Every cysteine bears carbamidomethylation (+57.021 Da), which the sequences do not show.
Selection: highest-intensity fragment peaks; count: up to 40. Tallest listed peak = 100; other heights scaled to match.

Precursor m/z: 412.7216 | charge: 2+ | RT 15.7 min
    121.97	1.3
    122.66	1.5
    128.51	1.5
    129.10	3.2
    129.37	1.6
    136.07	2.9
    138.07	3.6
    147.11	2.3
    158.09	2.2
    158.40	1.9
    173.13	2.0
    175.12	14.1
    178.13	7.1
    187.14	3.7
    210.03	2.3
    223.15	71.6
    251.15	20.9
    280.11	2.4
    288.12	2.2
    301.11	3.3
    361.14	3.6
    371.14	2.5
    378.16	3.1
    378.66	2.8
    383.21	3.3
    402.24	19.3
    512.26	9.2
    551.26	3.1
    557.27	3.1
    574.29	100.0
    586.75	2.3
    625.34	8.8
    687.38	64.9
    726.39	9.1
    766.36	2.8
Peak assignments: 158.09 y1-NH3, 175.12 y1, 223.15 a2, 251.15 b2, 301.11 GDQ internal, 402.24 y3, 551.26 b5, 557.27 y5-NH3, 574.29 y5, 687.38 y6
Peptide: HIGDQVR
Probability correct: 0.98
Mods: none | Molecular formula: C34H57N13O11 | Calculated monoisotopic mass: 823.4300 Da | Share of listed intensity explained: 78% | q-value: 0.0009 | Observed mass: 823.429 Da

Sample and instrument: Protease for the digest: trypsin. Run on LTQ Orbitrap Elite, fragmented with HCD.